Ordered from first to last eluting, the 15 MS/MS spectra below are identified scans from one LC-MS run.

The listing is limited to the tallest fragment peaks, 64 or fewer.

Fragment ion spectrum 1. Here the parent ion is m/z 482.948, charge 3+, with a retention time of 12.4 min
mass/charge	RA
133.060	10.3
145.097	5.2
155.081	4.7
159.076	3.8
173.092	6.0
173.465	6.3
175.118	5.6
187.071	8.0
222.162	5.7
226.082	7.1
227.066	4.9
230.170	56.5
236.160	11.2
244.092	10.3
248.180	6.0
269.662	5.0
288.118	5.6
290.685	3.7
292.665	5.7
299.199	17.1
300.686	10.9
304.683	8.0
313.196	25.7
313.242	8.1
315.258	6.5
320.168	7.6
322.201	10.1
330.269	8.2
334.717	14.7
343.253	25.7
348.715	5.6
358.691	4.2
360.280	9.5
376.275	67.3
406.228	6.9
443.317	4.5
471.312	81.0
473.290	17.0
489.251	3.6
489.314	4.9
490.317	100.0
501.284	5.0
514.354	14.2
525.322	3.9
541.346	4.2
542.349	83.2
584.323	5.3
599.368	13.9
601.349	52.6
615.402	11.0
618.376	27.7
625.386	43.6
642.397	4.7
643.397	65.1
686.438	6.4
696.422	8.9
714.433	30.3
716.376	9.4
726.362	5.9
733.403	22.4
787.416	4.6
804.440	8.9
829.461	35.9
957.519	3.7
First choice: [+229.1629]-LQATADQNK[+229.1629], almost certain, 99%
Ions assigned:
- 376.275: y1
- 490.317: y2
- 618.376: y3
- 733.403: y4
- 804.440: y5
- 343.253: b1
- 471.312: b2
- 542.349: b3
- 643.397: b4
- 714.433: b5
- 829.461: b6
- 957.519: b7
- 473.290: y2-NH3
- 601.349: y3-NH3
- 716.376: y4-NH3
- 358.691: y4-NH3²⁺
- 787.416: y5-NH3
- 525.322: b3-NH3
- 625.386: b4-H2O
- 696.422: b5-H2O
- 315.258: a1
- 443.317: a2
- 514.354: a3
- 615.402: a4
- 686.438: a5
- 145.097: int(AT-CO)
- 155.081: int(AT-H2O)
- 159.076: int(AD-CO)
- 173.092: int(AT)
- 187.071: int(AD)
- 244.092: int(DQ)
- 288.118: int(TAD)
- 230.170: intact tag

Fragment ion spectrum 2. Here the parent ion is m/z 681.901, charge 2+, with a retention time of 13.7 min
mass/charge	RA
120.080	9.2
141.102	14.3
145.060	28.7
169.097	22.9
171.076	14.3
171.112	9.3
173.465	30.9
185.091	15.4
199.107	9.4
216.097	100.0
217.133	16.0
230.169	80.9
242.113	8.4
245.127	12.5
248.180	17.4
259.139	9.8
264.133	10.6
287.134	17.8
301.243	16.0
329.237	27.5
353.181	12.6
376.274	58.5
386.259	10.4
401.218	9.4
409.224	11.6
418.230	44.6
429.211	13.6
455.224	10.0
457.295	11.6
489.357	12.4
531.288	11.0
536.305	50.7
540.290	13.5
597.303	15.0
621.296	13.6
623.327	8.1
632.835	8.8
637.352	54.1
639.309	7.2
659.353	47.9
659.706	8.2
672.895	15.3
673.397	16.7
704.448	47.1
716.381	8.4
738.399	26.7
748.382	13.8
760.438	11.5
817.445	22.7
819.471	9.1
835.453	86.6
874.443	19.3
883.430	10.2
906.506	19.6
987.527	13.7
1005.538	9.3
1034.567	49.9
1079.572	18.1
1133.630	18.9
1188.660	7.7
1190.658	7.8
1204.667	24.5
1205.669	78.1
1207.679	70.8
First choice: [+229.1629]-VGASDSQLK[+229.1629], almost certain, 99%
Ions assigned:
- 376.274: y1
- 489.357: y2
- 704.448: y4
- 819.471: y5
- 906.506: y6
- 1034.567: y8
- 329.237: b1
- 386.259: b2
- 457.295: b3
- 659.353: b5
- 874.443: b7
- 987.527: b8
- 301.243: a1
- 672.895: precursor-H2O²⁺
- 216.097: int(GAS)
- 230.169: intact tag
- 673.397: precursor-H2O²⁺ isotope

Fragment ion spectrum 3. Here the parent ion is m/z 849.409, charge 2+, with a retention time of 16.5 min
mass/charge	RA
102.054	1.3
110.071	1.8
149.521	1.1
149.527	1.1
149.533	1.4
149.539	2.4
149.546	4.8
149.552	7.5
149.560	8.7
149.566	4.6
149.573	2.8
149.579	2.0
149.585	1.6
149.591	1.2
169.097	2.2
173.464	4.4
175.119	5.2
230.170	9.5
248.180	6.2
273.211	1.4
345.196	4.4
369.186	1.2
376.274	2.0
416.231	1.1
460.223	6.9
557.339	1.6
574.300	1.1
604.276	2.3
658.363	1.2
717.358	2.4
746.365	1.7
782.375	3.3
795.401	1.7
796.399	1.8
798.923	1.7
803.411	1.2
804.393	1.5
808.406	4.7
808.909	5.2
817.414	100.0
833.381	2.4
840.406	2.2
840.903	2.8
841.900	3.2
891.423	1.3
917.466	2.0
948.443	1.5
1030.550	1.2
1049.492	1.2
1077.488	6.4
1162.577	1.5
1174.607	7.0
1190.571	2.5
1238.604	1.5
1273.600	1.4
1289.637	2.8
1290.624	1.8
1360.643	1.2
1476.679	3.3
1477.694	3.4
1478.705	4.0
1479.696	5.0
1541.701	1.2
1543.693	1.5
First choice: [+229.1629]-DDGSLSSGELM[+15.9949]SVR, highly likely, 90%
Ions assigned:
- 175.119: y1
- 1238.604: y12
- 345.196: b1
- 460.223: b2
- 604.276: b4
- 717.358: b5
- 804.393: b6
- 891.423: b7
- 948.443: b8
- 1077.488: b9
- 1190.571: b10
- 557.339: y5-CH4SO
- 917.466: y9-CH4SO
- 1030.550: y10-CH4SO
- 1174.607: y12-CH4SO
- 1289.637: y13-CH4SO
- 1273.600: b11-CH4SO
- 1360.643: b12-CH4SO
- 1049.492: a9
- 1162.577: a10
- 817.414: precursor-CH4SO²⁺
- 840.406: precursor-H2O²⁺
- 840.903: precursor-NH3²⁺
- 102.054: E immonium
- 230.170: intact tag

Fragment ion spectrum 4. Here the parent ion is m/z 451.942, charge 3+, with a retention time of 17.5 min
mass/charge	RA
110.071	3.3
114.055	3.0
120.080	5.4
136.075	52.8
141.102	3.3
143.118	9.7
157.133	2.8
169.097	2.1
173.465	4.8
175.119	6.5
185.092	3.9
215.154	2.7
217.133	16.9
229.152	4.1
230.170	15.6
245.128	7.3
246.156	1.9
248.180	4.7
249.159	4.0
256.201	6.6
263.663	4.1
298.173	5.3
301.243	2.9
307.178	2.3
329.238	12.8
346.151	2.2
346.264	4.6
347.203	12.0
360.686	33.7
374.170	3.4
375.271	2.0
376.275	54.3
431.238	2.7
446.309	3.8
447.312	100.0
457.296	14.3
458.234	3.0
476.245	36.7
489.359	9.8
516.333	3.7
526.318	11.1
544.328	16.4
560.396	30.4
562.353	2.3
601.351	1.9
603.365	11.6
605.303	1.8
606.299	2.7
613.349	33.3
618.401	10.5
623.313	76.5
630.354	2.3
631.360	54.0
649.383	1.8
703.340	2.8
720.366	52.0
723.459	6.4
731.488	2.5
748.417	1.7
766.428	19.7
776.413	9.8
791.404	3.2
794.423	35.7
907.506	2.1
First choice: [+229.1629]-VQSSYLAK[+229.1629], almost certain, 99%
Ions assigned:
- 376.275: y1
- 447.312: y2
- 560.396: y3
- 723.459: y4
- 329.238: b1
- 457.296: b2
- 544.328: b3
- 631.360: b4
- 794.423: b5
- 907.506: b6
- 526.318: b3-H2O
- 613.349: b4-H2O
- 776.413: b5-H2O
- 301.243: a1
- 516.333: a3
- 603.365: a4
- 766.428: a5
- 136.075: Y immonium
- 230.170: intact tag

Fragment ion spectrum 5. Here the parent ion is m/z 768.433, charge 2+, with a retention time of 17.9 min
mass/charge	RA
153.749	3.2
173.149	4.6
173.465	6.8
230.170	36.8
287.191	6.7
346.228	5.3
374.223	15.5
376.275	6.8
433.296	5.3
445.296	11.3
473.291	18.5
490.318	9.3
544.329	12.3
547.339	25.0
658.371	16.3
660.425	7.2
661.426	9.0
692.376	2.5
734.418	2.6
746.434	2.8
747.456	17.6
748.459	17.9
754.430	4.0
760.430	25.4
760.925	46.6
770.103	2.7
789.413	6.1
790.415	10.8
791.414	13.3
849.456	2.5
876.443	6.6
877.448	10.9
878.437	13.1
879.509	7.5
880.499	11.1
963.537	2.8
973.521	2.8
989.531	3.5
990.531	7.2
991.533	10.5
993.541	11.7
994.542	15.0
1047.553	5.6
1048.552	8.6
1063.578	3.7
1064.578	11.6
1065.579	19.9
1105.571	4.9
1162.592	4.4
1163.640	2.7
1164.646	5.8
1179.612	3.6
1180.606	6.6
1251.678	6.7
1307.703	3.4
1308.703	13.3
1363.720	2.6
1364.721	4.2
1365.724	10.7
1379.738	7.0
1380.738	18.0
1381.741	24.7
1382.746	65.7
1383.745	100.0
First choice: [+229.1629]-GSVANMSLGGGK[+229.1629], almost certain, 99%
Ions assigned:
- 376.275: y1
- 433.296: y2
- 490.318: y3
- 547.339: y4
- 660.425: y5
- 747.456: y6
- 1063.578: y9
- 287.191: b1
- 374.223: b2
- 473.291: b3
- 544.329: b4
- 658.371: b5
- 789.413: b6
- 876.443: b7
- 989.531: b8
- 346.228: a2
- 445.296: a3
- 230.170: intact tag

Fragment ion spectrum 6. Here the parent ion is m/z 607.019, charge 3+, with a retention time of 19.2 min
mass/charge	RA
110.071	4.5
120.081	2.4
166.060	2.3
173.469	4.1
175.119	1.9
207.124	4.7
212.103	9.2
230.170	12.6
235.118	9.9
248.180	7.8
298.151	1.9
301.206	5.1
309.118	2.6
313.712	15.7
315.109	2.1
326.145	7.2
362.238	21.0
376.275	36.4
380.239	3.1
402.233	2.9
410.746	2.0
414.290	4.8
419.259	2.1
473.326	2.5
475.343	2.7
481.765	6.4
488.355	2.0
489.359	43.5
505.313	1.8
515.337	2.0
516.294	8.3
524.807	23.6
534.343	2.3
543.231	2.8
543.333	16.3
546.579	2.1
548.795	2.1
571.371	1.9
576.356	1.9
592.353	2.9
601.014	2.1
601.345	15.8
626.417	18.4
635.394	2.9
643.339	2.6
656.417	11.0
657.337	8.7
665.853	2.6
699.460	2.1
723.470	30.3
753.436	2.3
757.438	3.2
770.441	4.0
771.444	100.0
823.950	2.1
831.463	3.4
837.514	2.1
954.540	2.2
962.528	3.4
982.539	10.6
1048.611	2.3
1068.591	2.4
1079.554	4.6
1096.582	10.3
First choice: [+229.1629]-ALELDPNNPHIK[+229.1629], almost certain, 99%
Ions assigned:
- 376.275: y1
- 489.359: y2
- 626.417: y3
- 313.712: y3²⁺
- 723.470: y4
- 362.238: y4²⁺
- 837.514: y5
- 419.259: y5²⁺
- 1048.611: y7
- 524.807: y7²⁺
- 301.206: b1
- 414.290: b2
- 543.333: b3
- 656.417: b4
- 771.444: b5
- 982.539: b7
- 1096.582: b8
- 665.853: b10²⁺
- 410.746: y5-NH3²⁺
- 516.294: y7-NH3²⁺
- 753.436: b5-H2O
- 1079.554: b8-NH3
- 657.337: b10-NH3²⁺
- 515.337: a3
- 954.540: a7
- 1068.591: a8
- 601.014: precursor-H2O³⁺
- 601.345: precursor-NH3³⁺
- 207.124: int(PH-CO)
- 212.103: int(PN)
- 235.118: int(PH)
- 326.145: int(PNN)
- 110.071: H immonium
- 230.170: intact tag

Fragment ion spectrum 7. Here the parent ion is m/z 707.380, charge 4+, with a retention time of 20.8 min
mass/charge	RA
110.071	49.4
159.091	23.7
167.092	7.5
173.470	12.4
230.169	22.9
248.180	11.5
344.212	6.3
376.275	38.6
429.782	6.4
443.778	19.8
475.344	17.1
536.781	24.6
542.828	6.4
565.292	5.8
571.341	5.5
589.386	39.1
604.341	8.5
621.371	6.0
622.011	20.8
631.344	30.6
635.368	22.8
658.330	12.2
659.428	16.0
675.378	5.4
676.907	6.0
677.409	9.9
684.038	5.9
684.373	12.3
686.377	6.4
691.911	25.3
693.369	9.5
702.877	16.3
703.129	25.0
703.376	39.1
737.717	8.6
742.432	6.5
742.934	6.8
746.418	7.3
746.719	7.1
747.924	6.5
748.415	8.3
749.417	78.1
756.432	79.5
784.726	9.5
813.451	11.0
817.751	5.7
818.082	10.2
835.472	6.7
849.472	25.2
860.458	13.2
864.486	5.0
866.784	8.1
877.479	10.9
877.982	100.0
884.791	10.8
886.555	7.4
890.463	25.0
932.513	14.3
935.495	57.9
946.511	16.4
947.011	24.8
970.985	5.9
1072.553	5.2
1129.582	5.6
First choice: [+229.1629]-NGK[+229.1629]QPTGQLEWGHWC[+57.0215]NVK[+229.1629], almost certain, 99%
Ions assigned:
- 376.275: y1
- 475.344: y2
- 589.386: y3
- 749.417: y4
- 935.495: y5
- 1072.553: y6
- 536.781: y6²⁺
- 1129.582: y7
- 565.292: y7²⁺
- 658.330: y8²⁺
- 970.985: y14²⁺
- 344.212: b1
- 886.555: b4
- 443.778: b4²⁺
- 542.828: b6²⁺
- 571.341: b7²⁺
- 635.368: b8²⁺
- 691.911: b9²⁺
- 756.432: b10²⁺
- 849.472: b11²⁺
- 877.982: b12²⁺
- 946.511: b13²⁺
- 631.344: b13³⁺
- 693.369: b14³⁺
- 746.719: b15³⁺
- 784.726: b16³⁺
- 817.751: b17³⁺
- 747.924: b10-NH3²⁺
- 702.877: precursor-H2O⁴⁺
- 703.129: precursor-NH3⁴⁺
- 110.071: H immonium
- 159.091: W immonium
- 230.169: intact tag
- 703.376: precursor-NH3⁴⁺ isotope
- 818.082: b17³⁺ isotope
- 947.011: b13²⁺ isotope

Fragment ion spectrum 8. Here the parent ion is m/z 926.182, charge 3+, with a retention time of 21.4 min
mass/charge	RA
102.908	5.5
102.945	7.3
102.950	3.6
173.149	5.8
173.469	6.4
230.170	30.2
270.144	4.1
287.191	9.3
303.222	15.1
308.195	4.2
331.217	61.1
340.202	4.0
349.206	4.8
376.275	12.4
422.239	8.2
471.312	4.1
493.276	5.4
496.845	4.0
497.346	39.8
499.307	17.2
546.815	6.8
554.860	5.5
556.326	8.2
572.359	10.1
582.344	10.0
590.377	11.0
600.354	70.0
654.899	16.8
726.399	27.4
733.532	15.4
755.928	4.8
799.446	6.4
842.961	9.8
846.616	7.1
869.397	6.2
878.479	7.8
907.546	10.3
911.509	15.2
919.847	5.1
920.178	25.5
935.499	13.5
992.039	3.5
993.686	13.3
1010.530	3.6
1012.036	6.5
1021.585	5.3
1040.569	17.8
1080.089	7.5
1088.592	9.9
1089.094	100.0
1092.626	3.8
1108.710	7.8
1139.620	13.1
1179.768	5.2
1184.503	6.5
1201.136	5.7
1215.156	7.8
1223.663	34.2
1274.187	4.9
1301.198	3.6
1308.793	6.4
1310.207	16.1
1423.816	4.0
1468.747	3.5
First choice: [+229.1629]-TPATPPINASSSDEADFIK[+229.1629]K[+229.1629], almost certain, 99%
Ions assigned:
- 376.275: y1
- 733.532: y2
- 846.616: y3
- 993.686: y4
- 497.346: y4²⁺
- 1108.710: y5
- 554.860: y5²⁺
- 590.377: y6²⁺
- 1308.793: y7
- 654.899: y7²⁺
- 1423.816: y8
- 755.928: y9²⁺
- 799.446: y10²⁺
- 842.961: y11²⁺
- 878.479: y12²⁺
- 935.499: y13²⁺
- 992.039: y14²⁺
- 1040.569: y15²⁺
- 1089.094: y16²⁺
- 1139.620: y17²⁺
- 1223.663: y19²⁺
- 331.217: b1
- 499.307: b3
- 600.354: b4
- 907.546: b7
- 1021.585: b8
- 1092.626: b9
- 1468.747: b13
- 1201.136: b19²⁺
- 1080.089: y16-H2O²⁺
- 1215.156: y19-NH3²⁺
- 582.344: b4-H2O
- 303.222: a1
- 471.312: a3
- 572.359: a4
- 920.178: precursor-H2O³⁺
- 270.144: int(PAT)
- 308.195: int(PPI)
- 422.239: int(PPIN)
- 493.276: int(PPINA)
- 230.170: intact tag

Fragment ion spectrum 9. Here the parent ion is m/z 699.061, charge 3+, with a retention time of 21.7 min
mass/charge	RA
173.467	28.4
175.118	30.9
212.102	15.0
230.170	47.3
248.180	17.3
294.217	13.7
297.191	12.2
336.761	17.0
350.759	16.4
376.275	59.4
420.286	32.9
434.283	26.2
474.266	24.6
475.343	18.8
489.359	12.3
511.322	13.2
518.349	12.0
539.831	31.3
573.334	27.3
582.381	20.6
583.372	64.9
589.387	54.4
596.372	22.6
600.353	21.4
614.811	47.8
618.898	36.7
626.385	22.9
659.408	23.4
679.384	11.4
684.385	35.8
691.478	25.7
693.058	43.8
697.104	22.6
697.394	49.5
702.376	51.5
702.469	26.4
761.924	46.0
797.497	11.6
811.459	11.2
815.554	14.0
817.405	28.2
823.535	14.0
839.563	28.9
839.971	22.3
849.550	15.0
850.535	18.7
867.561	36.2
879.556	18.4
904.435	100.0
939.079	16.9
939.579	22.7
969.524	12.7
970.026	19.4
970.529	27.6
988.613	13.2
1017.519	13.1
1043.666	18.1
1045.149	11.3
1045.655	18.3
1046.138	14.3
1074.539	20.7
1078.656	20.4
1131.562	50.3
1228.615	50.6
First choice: [+229.1629]-RPLLGTPGGISDEVGLER, almost certain, 99%
Ions assigned:
- 175.118: y1
- 474.266: y4
- 573.334: y5
- 702.376: y6
- 817.405: y7
- 904.435: y8
- 1017.519: y9
- 1074.539: y10
- 1131.562: y11
- 1228.615: y12
- 614.811: y12²⁺
- 867.561: b6
- 434.283: b6²⁺
- 511.322: b8²⁺
- 1078.656: b9
- 539.831: b9²⁺
- 596.372: b10²⁺
- 761.924: b13²⁺
- 811.459: b14²⁺
- 839.971: b15²⁺
- 691.478: b4-H2O
- 849.550: b6-H2O
- 850.535: b6-NH3
- 839.563: a6
- 693.058: precursor-H2O³⁺
- 212.102: int(PGG)
- 230.170: intact tag

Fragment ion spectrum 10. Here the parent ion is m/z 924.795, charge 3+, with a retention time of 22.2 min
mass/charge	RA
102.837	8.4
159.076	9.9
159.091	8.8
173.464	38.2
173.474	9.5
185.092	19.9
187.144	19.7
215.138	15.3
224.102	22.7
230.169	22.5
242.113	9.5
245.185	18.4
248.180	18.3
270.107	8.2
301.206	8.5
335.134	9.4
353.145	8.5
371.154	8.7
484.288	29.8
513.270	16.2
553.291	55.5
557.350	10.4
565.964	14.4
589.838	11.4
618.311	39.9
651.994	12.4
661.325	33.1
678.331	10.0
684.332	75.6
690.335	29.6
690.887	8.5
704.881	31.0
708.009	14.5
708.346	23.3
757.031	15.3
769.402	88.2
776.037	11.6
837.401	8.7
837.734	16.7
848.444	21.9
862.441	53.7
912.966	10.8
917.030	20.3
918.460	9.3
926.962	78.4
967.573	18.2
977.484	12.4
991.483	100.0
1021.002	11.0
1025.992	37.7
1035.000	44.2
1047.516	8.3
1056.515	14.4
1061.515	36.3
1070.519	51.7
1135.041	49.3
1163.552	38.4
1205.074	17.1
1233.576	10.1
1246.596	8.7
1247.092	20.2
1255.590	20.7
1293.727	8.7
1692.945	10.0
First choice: [+229.1629]-AHDGK[+229.1629]PNTEEWEESAEGTTII, almost certain, 99%
Ions assigned:
- 245.185: y2
- 301.206: b1
- 553.291: b3
- 967.573: b5
- 484.288: b5²⁺
- 589.838: b7²⁺
- 704.881: b9²⁺
- 769.402: b10²⁺
- 862.441: b11²⁺
- 926.962: b12²⁺
- 991.483: b13²⁺
- 1035.000: b14²⁺
- 1070.519: b15²⁺
- 1135.041: b16²⁺
- 1163.552: b17²⁺
- 1025.992: b14-H2O²⁺
- 1061.515: b15-H2O²⁺
- 1205.074: b18-H2O²⁺
- 1255.590: b19-H2O²⁺
- 159.076: int(SA)
- 187.144: int(TI-CO)
- 215.138: int(TI)
- 159.091: W immonium
- 230.169: intact tag

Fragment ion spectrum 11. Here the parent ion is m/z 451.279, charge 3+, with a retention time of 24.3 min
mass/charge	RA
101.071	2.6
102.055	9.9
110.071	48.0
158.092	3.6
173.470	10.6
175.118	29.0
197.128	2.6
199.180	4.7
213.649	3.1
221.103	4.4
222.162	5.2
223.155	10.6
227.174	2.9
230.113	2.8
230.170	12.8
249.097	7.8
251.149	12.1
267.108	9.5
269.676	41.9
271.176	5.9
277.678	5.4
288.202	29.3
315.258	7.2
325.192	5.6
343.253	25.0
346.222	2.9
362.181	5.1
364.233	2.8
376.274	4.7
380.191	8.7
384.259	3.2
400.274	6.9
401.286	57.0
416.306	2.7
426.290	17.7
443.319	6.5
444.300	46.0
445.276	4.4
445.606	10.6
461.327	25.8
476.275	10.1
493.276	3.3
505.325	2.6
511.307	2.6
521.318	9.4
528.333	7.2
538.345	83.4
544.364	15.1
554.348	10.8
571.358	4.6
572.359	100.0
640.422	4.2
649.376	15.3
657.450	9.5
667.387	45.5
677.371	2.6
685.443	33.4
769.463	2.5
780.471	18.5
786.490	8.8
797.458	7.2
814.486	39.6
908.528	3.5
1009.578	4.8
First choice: [+229.1629]-LTQLEHIIR, almost certain, 99%
Ions assigned:
- 175.118: y1
- 288.202: y2
- 401.286: y3
- 538.345: y4
- 269.676: y4²⁺
- 667.387: y5
- 780.471: y6
- 908.528: y7
- 1009.578: y8
- 343.253: b1
- 444.300: b2
- 572.359: b3
- 685.443: b4
- 814.486: b5
- 476.275: b6²⁺
- 158.092: y1-NH3
- 271.176: y2-NH3
- 384.259: y3-NH3
- 521.318: y4-NH3
- 649.376: y5-H2O
- 325.192: y5-H2O²⁺
- 426.290: b2-H2O
- 554.348: b3-H2O
- 797.458: b5-NH3
- 315.258: a1
- 416.306: a2
- 544.364: a3
- 657.450: a4
- 786.490: a5
- 445.276: precursor-H2O³⁺
- 445.606: precursor-NH3³⁺
- 199.180: int(II-CO)
- 223.155: int(HI-CO)
- 227.174: int(II)
- 230.113: int(TQ)
- 249.097: int(EH-H2O)
- 251.149: int(HI)
- 267.108: int(EH)
- 362.181: int(LEH-H2O)
- 364.233: int(HII)
- 380.191: int(LEH)
- 493.276: int(LEHI)
- 101.071: Q immonium
- 102.055: E immonium
- 110.071: H immonium
- 230.170: intact tag

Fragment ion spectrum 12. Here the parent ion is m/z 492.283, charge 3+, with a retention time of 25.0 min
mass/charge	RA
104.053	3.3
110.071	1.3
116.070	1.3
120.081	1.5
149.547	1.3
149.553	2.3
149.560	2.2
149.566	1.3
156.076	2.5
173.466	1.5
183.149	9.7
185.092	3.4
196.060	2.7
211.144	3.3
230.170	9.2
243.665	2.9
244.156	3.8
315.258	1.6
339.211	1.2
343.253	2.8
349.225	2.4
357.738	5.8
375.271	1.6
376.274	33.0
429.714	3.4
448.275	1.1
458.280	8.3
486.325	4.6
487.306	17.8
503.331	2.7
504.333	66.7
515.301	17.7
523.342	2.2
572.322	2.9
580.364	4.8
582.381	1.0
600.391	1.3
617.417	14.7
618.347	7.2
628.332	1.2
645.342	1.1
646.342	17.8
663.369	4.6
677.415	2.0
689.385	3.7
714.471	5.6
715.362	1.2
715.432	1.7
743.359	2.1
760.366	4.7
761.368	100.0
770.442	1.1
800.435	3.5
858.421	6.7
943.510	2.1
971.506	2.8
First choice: [+229.1629]-LDGMDPLQK[+229.1629], almost certain, 99%
Ions assigned:
- 376.274: y1
- 504.333: y2
- 617.417: y3
- 714.471: y4
- 357.738: y4²⁺
- 343.253: b1
- 458.280: b2
- 515.301: b3
- 646.342: b4
- 761.368: b5
- 858.421: b6
- 971.506: b7
- 486.325: y2-H2O
- 244.156: y2-NH3²⁺
- 600.391: y3-NH3
- 349.225: y4-NH3²⁺
- 943.510: y6-NH3
- 628.332: b4-H2O
- 743.359: b5-H2O
- 315.258: a1
- 487.306: a3
- 618.347: a4
- 183.149: int(PL-CO)
- 211.144: int(PL)
- 104.053: M immonium
- 230.170: intact tag
Probably mixed in: [+229.1629]-NIDLDPGFK[+229.1629], 3+, precursor 492.95. Ions: y2 523.342, b3 572.322, y3 580.364, y4 677.415, b5 800.435

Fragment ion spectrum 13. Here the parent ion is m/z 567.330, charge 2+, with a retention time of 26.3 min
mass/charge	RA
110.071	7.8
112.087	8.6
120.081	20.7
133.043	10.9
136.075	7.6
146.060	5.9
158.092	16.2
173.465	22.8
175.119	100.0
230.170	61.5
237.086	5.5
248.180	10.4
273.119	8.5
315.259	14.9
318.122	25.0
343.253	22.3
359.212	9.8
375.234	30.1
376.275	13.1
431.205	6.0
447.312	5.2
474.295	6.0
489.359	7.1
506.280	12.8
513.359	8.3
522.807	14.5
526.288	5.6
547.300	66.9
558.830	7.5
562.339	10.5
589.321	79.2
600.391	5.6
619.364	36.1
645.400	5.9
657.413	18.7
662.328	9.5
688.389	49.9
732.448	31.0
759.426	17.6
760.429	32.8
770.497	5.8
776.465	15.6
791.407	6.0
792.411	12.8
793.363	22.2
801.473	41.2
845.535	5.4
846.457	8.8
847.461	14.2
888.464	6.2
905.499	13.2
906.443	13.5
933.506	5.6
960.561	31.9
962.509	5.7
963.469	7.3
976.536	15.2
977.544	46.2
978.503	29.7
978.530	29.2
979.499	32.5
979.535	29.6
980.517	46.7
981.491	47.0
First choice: [+229.1629]-LGLMDSLR, almost certain, 98%
Ions assigned:
- 175.119: y1
- 375.234: y3
- 791.407: y7
- 343.253: b1
- 513.359: b3
- 759.426: b5
- 846.457: b6
- 158.092: y1-NH3
- 315.259: a1
- 112.087: R-NH3 immonium
- 230.170: intact tag

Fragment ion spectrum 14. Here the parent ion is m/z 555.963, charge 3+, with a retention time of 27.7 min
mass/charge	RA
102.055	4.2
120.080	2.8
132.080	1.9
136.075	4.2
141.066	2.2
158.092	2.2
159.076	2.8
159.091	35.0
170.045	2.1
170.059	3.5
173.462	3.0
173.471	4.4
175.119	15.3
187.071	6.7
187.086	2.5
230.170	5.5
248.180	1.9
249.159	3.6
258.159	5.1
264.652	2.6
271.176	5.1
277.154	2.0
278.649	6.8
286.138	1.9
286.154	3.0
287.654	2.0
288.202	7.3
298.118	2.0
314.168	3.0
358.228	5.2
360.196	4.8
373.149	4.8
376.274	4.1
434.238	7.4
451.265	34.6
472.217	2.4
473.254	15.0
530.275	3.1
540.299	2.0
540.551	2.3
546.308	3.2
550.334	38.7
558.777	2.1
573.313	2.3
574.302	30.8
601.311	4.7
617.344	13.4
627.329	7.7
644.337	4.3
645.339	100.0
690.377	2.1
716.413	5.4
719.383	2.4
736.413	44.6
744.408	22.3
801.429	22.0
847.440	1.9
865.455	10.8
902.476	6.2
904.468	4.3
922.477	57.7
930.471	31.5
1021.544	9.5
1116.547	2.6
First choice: [+229.1629]-QDTAVGEWVYLR, almost certain, 99%
Ions assigned:
- 175.119: y1
- 288.202: y2
- 451.265: y3
- 550.334: y4
- 736.413: y5
- 865.455: y6
- 922.477: y7
- 1021.544: y8
- 358.228: b1
- 473.254: b2
- 574.302: b3
- 645.339: b4
- 744.408: b5
- 801.429: b6
- 930.471: b7
- 1116.547: b8
- 158.092: y1-NH3
- 271.176: y2-NH3
- 434.238: y3-NH3
- 719.383: y5-NH3
- 360.196: y5-NH3²⁺
- 847.440: y6-H2O
- 904.468: y7-H2O
- 627.329: b4-H2O
- 546.308: a3
- 617.344: a4
- 716.413: a5
- 902.476: a7
- 159.076: int(GE-CO)
- 187.071: int(GE)
- 249.159: int(YL-CO)
- 258.159: int(WV-CO)
- 277.154: int(YL)
- 286.138: int(VGE)
- 286.154: int(WV)
- 373.149: int(GEW)
- 472.217: int(VGEW)
- 102.055: E immonium
- 136.075: Y immonium
- 159.091: W immonium
- 230.170: intact tag

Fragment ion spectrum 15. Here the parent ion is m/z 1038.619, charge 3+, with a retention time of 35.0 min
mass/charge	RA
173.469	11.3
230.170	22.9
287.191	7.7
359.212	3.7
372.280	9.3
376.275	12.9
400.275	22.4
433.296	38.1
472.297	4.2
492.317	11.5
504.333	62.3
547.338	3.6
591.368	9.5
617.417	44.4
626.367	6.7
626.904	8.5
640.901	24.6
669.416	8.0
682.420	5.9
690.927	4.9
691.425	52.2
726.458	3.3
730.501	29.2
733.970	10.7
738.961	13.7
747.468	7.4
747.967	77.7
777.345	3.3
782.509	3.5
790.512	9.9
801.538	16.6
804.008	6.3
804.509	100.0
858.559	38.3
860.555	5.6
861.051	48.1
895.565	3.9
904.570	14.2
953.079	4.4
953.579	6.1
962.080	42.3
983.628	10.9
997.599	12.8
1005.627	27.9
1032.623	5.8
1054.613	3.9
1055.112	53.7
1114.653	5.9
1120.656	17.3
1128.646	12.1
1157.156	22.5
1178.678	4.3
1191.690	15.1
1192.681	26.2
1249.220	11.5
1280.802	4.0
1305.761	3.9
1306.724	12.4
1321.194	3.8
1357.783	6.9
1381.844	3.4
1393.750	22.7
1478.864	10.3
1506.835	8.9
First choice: [+229.1629]-GLPEK[+229.1629]PTVTLLLSDADFGALIAGK[+229.1629], almost certain, 99%
Ions assigned:
- 376.275: y1
- 433.296: y2
- 504.333: y3
- 617.417: y4
- 730.501: y5
- 801.538: y6
- 858.559: y7
- 1005.627: y8
- 1120.656: y9
- 1191.690: y10
- 1306.724: y11
- 1393.750: y12
- 1506.835: y13
- 1357.783: y22²⁺
- 287.191: b1
- 400.275: b2
- 626.367: b4
- 983.628: b5
- 492.317: b5²⁺
- 591.368: b7²⁺
- 1280.802: b8
- 640.901: b8²⁺
- 1381.844: b9
- 691.425: b9²⁺
- 747.967: b10²⁺
- 804.509: b11²⁺
- 861.051: b12²⁺
- 904.570: b13²⁺
- 962.080: b14²⁺
- 997.599: b15²⁺
- 1055.112: b16²⁺
- 1128.646: b17²⁺
- 1157.156: b18²⁺
- 1192.681: b19²⁺
- 1249.220: b20²⁺
- 1305.761: b21²⁺
- 682.420: b9-H2O²⁺
- 738.961: b10-H2O²⁺
- 895.565: b13-H2O²⁺
- 953.079: b14-H2O²⁺
- 372.280: a2
- 1032.623: precursor-H2O³⁺
- 230.170: intact tag
- 953.579: b14-H2O²⁺ isotope

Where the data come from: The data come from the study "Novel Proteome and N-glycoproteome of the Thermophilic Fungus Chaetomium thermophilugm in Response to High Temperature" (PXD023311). Organism: Thermochaetoides thermophila. Conditions of this sample: strain: CGMCC 3.17990; material: mycelium; medium: CCM medium; time: 3 days growth; temperature: 30, 50 and 55 °C mixed in one TMT set; fraction: 1. Proteins were cut into peptides with trypsin. MS2 spectra: HCD, acquired on Q Exactive Plus.